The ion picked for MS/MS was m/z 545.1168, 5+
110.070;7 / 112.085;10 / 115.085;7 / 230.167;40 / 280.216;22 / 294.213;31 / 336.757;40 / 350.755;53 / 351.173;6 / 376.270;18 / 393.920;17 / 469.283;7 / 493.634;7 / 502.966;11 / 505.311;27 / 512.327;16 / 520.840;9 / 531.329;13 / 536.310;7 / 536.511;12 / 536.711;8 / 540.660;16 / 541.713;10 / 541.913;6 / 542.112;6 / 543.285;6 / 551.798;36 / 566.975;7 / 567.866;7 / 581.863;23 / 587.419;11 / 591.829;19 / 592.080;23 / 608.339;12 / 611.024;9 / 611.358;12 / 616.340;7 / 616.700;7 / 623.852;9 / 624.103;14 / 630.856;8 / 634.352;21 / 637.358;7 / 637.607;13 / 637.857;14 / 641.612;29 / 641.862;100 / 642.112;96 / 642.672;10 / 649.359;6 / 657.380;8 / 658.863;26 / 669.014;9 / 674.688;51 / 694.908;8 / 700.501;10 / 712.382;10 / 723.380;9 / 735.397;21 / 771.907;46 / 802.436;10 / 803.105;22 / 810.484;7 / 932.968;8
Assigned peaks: 112.085 Imm-R-NH3; 230.167 tag ion; 294.213 b1 2+; 350.755 b2 2+; 376.270 y1; 393.920 b6 3+; 469.283 b8 3+; 502.966 b9 3+; 505.311 y2; 512.327 b5 2+; 540.660 b10 3+; 541.713 prec-NH3 5+; 541.913 prec-NH3 5+ 13C; 542.112 prec-NH3 5+ 13C2; 543.285 y7-NH3 2+; 551.798 y7 2+; 566.975 y12 3+; 581.863 b6-NH3 2+; 587.419 b1; 608.339 y8 2+; 611.024 b12 3+; 611.358 b12 3+ 13C; 616.340 y3-H2O; 634.352 y3; 658.863 y9 2+; 674.688 y15 3+; 694.908 b8-NH3 2+; 700.501 b2; 712.382 y16 3+; 723.380 y10 2+; 735.397 y4; 771.907 y11 2+; 810.484 b10 2+
Ranking:
#1 (tmt)-K(tmt)IPPERPETLPNRTEEK(tmt) (near certain)
Calculated mass: 2720.5793 Da | Share of listed intensity explained: 52% | Backbone bonds with an ion: 13 of 16 | Protein match: SH3 domain-containing kinase-binding protein 1 (Sh3kbp1, Q8R550) | Residues: 407-423 | Organism: Mus musculus | Precursor neutral mass: 2720.548 Da | Residues the ladder does not order: P3-E5, P11-N12

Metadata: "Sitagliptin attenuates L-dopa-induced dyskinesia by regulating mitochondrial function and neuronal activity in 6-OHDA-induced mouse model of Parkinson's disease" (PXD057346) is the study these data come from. Source species: Mus musculus. Recorded for this sample: run type: fraction series; material: striatum; mixed conditions: vehicle + L-dopa and sitagliptin + L-dopa; fraction: fraction 01. Digestion of the proteins employed trypsin. Tandem mass spectra were obtained on Orbitrap Exploris 240 by means of HCD fragmentation.